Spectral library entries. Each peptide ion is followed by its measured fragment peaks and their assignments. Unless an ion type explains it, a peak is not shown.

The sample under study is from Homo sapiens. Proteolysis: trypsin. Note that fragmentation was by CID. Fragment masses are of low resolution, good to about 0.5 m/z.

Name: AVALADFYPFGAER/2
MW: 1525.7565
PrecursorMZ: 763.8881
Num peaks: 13
426.42 16 b5
643.66 17 y11^2
676.56 100 y6
677.52 35 y6 M+1
839.63 64 y7
840.63 30 y7 M+1
851.63 73 b8
852.67 20 b8 M+1
986.73 24 y8
1101.76 48 y9
1102.77 21 y9 M+1
1172.80 24 y10
1173.77 15 y10 M+1
Chance of being right: 0.99

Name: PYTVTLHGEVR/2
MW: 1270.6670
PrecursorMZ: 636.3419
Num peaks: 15
274.33 16 y2
362.39 11 b3
460.45 17 y4
506.40 24 y9^2
544.42 13 b5-H2O
588.07 17 y10^2
597.44 44 y5
598.51 15 y5 M+1
627.31 100 precursor-H2O^2
657.53 11 b6-H2O
710.60 13 y6
811.69 33 y7
910.80 13 y8
998.70 17 b9
1011.80 24 y9
Chance of being right: 0.99

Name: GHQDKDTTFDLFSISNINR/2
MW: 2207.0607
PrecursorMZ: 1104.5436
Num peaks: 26
603.38 44 y5
803.61 53 y7
804.69 20 y7 M+1
950.71 25 y8
1007.79 45 y17^2
1030.79 31 b9
1063.74 100 y9
1064.73 56 y9 M+1
1145.69 54 b10
1146.69 30 b10 M+1
1178.76 29 y10
1258.77 24 b11
1325.89 36 y11
1326.79 26 y11 M+1
1405.85 25 b12
1426.91 26 y12
1428.01 25 y12 M+1
1528.00 64 y13
1529.01 41 y13 M+1
1605.90 25 b14
1607.02 23 b14 M+1
1643.03 39 y14
1644.05 35 y14 M+1
1771.24 23 y15
1772.07 30 y15 M+1
1886.25 23 y16
Chance of being right: 0.99

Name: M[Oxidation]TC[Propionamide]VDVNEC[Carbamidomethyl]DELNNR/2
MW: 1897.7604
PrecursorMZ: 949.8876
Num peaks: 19
403.36 29 y3
516.35 34 y4
645.50 39 y5
646.50 19 y5 M+1
718.44 22 b6-H2O
760.55 33 y6
826.12 35 y13^2
920.56 39 y7
921.62 18 y7 M+1
1049.72 31 y8
1050.63 22 y8 M+1
1163.64 100 y9
1164.64 57 y9 M+1
1262.77 26 y10
1377.85 55 y11
1378.89 37 y11 M+1
1383.72 21 b11
1476.87 26 y12
1496.89 22 b12
Chance of being right: 0.90